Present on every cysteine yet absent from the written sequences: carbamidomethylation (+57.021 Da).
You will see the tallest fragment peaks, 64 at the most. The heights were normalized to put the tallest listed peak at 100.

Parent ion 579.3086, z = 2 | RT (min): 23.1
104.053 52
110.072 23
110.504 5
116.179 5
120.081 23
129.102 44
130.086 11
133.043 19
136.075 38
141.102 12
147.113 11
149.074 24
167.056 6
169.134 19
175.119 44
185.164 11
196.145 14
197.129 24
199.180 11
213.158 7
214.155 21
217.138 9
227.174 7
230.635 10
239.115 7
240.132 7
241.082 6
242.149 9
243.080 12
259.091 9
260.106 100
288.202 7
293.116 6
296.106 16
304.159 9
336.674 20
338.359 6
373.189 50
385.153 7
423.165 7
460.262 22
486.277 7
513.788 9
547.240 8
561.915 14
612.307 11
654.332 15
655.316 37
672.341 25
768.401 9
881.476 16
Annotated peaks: y1 +R (175.119), y2 +E (304.159), y3 +R (460.262), y5 +PD (672.341), y5++ (336.674), y8++ +QLI (513.788), b2 +MQ (260.106), b3 +L (373.189), b4 +I (486.277), y5-H2O (654.332), y5-NH3 (655.316), y6-NH3 (768.401), y7-NH3 (881.476), b2-NH3 (243.080), internal-LI-CO (199.180), internal-QL-CO (214.155), internal-LI (227.174), internal-QL (242.149), imm. M (104.053)
Peptide: MQLIPDRER, confident
Theoretical neutral mass: 1156.6023 Da | From protein: Coagulation factor XIII B chain isoform X1 (LOC106560552, A0ABM3CBD8) | Location: 51-59 | Protein's organism: Salmo salar | Precursor neutral mass: 1156.603 Da

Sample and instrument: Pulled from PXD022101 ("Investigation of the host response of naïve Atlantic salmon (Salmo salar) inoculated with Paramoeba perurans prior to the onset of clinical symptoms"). The sample comes from Salmo salar. The sample: material: blood serum. The protease used was trypsin. Note that the data were acquired on Q Exactive with HCD fragmentation.